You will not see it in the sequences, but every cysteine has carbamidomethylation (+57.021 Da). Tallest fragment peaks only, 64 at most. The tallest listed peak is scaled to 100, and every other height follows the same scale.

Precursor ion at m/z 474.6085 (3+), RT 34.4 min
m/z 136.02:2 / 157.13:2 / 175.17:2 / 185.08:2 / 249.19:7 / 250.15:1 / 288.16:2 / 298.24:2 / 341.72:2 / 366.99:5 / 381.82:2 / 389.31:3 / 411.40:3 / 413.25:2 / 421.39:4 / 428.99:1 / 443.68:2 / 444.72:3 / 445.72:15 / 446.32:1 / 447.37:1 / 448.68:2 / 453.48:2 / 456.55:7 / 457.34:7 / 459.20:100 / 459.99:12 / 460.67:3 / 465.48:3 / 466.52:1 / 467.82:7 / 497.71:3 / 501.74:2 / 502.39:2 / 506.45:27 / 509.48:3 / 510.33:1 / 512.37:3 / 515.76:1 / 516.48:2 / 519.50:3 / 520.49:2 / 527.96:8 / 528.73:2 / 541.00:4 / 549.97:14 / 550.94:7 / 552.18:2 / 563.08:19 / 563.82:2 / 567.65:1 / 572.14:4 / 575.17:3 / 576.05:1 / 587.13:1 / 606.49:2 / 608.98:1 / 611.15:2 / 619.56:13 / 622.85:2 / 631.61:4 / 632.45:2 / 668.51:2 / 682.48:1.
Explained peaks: [(512.37, "y4"), (506.45, "y9^2"), (563.08, "y10^2"), (619.56, "y11^2"), (445.72, "y12^3"), (298.24, "b3"), (411.40, "b4")]
Peptide candidates:
#1 SPLLVTEGISHIR	99%
Modified residues: none; Elemental formula: C63H108N18O19; Mass error: -0.1 ppm; Protein match: Uncharacterized protein (Tb10.70.5900, Q38C50); Protein positions: 187-199; Taxon: Trypanosoma brucei; Neutral mass: 1420.804 Da

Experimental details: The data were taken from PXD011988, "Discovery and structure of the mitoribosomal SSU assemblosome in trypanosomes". Material from Trypanosoma brucei brucei TREU927 was analysed. Reduction (TCEP), alkylation (iodoacetamide), Lys-C and trypsin digestion, Sep-Pak tC18 cleanup; LC-MS/MS on LTQ Orbitrap Elite, 120,000 resolution MS1, ion trap fragmentation. Conditions of this sample: strain: TREU927; material: affinity-purified mitoribosomal small subunit assembly intermediate. Proteolysis: trypsin. Instrument of acquisition: LTQ Orbitrap Elite. Fragment m/z values are accurate only to about 0.5.